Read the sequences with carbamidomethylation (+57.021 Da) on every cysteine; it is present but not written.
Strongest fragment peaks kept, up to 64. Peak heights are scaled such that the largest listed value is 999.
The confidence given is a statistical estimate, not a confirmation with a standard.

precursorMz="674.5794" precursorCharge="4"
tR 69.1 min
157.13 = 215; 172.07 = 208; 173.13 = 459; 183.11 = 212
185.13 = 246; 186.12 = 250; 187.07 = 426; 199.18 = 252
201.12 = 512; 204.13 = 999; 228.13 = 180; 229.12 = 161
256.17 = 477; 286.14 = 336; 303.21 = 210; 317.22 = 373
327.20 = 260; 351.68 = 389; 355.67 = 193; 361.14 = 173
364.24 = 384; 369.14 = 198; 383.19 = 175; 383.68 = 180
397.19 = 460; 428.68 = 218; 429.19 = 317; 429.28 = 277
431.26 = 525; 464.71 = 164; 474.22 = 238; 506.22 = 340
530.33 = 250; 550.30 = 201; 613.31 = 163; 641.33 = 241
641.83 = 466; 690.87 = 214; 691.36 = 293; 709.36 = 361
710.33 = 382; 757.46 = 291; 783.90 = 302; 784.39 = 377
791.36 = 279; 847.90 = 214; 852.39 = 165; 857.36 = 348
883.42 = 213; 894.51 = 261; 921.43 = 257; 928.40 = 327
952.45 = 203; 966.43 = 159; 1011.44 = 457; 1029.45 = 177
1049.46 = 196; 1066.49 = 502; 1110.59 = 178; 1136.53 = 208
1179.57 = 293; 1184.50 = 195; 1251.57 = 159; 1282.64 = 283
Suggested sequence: LIHGECM[Oxidation]ATVGEVGN[Deamidated]SEHNLVNIGK
Estimated probability: 45%
Not ruled out: LIHGECM[Oxidation]ATVGEVGN[Deamidated]SEHNLVNLGK (confidence 45%)
These differ only by I and L, which have the same mass.
Fragment annotation for the leading candidate: 173.13 is int(TV-CO) | 183.11 is int(TV-H2O) | 186.12 is y2-H2O | 187.07 is int(GE) | 199.18 is a2 | 201.12 is int(TV) | 204.13 is y2 | 228.13 is int(NL) | 229.12 is int(EV) | 286.14 is int(VGE) | 317.22 is y3 | 327.20 is int(NLV) | 355.67 is b6^2 | 364.24 is b3 | 429.19 is b7^2 | 431.26 is y4 | 464.71 is b8^2 | 506.22 is b9-H2O^2 | 530.33 is y5 | 550.30 is b5 | 613.31 is y11^2 | 641.83 is y12^2 | 691.36 is y13^2 | 710.33 is b6 | 757.46 is y7 | 784.39 is y15^2 | 857.36 is b7 | 894.51 is y8 | 928.40 is b8 | 1011.44 is b9-H2O | 1029.45 is b9 | 1110.59 is y10 | 1282.64 is y12

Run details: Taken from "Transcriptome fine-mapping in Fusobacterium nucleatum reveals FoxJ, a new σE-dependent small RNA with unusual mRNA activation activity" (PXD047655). The sample under study is from Fusobacterium nucleatum subsp. nucleatum ATCC 23726. Sample conditions: strain: ATCC 23726; material: cells; genome: NZ_CP028109.1. The peptides come from proteins digested with trypsin. Peptides were fragmented with HCD and the spectra were recorded on Orbitrap Fusion.